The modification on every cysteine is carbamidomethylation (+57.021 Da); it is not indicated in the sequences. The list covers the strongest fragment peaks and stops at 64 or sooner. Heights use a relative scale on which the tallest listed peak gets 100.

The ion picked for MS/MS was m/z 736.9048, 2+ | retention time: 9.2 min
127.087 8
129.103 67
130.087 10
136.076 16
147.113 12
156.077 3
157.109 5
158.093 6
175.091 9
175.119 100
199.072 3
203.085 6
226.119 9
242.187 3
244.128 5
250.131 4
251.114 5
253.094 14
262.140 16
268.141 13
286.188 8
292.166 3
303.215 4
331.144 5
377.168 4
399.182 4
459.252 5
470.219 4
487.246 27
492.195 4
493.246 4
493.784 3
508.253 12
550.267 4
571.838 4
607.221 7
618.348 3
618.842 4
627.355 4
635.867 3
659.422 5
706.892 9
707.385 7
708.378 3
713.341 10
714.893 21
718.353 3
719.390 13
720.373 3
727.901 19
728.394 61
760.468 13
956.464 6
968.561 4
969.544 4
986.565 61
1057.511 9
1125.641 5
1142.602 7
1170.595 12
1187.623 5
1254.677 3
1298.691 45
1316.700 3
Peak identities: 175.119 y1 | 303.215 y2 | 659.422 y6 | 760.468 y7 | 986.565 y9 | 493.784 y9++ | 571.838 y10++ | 635.867 y11++ | 203.085 b2 | 331.144 b3 | 487.246 b4 | 713.341 b6 | 956.464 b9 | 1057.511 b10 | 1170.595 b11 | 1298.691 b12 | 157.109 y1-H2O | 158.093 y1-NH3 | 286.188 y2-NH3 | 968.561 y9-H2O | 969.544 y9-NH3 | 1125.641 y10-NH3 | 627.355 y11-NH3++ | 470.219 b4-NH3 | 399.182 b7-NH3++ | 175.091 a2 | 459.252 a4 | 1142.602 a11 | 727.901 parent-H2O++ | 728.394 parent-NH3++ | 226.119 int TAA-H2O | 242.187 int LK | 244.128 int TAA
Peptide: AMQRPETAATLKR
Reliability: confident
Molecular formula: C61H109N21O19S | Precursor error: +1.4 ppm | Matched intensity: 62% | Residues the ladder does not order: A1-M2, P5-E6

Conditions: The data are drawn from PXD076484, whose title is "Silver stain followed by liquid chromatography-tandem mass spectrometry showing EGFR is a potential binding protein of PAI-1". The sample was sourced from Homo sapiens. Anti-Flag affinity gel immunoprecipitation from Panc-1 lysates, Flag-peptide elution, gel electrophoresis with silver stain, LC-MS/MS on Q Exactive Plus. Sample details: strain: Panc-1; material: pancreatic ductal adenocarcinoma cells; treatment: pull-down with bait Flag-PAI-1; extract: anti-Flag immunoprecipitate. Digestion enzyme: trypsin. Instrument: Q Exactive Plus, HCD.